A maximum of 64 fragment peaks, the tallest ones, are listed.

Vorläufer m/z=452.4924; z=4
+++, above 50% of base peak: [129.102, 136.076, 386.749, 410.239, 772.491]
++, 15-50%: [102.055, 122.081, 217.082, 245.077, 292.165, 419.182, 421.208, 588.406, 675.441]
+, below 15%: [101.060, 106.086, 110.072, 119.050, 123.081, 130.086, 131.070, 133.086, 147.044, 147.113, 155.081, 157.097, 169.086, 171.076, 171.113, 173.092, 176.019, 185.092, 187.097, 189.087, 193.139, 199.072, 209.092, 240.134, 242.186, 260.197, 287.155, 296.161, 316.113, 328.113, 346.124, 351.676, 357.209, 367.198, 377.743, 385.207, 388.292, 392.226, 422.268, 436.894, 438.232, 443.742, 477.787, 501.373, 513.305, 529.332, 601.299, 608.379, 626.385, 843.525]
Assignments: 136.076: immonium Y | 129.102: y1-H2O | 772.491: y7 | 386.749: y7^2 | 675.441: y6 | 102.055: immonium E | 421.208: b3 | 588.406: y5 | 292.165: b2 | 147.113: y1 | 388.292: y3 | 377.743: y7-H2O^2 | 843.525: y8 | 130.086: y1-NH3 | 260.197: y2 | 626.385: int. PSSIKI | 346.124: int. TDE | 385.207: int. PSSI | 316.113: int. DEA | 501.373: y4 | 601.299: b5-H2O | 422.268: y8^2 | 513.305: int. PSSIK | 242.186: y2-H2O | 328.113: int. TDE-H2O | 351.676: b6-H2O^2 | 477.787: y9-H2O^2
Match: YKEPTTDEAPSSIKIK, probability 99%
Calculated monoisotopic mass: 1805.9411 Da
Precursor mass error: -0.3 ppm
Bonds covered: 10 of 15
Source protein: Fibrous sheath-interacting protein 2 (FSIP2, Q5CZC0)
Location: 5870-5885
Species: Homo sapiens

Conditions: Biological source: Homo sapiens. Recorded for this sample: material: ejaculated spermatozoa. The peptides result from digestion with trypsin. Fragmentation | HCD.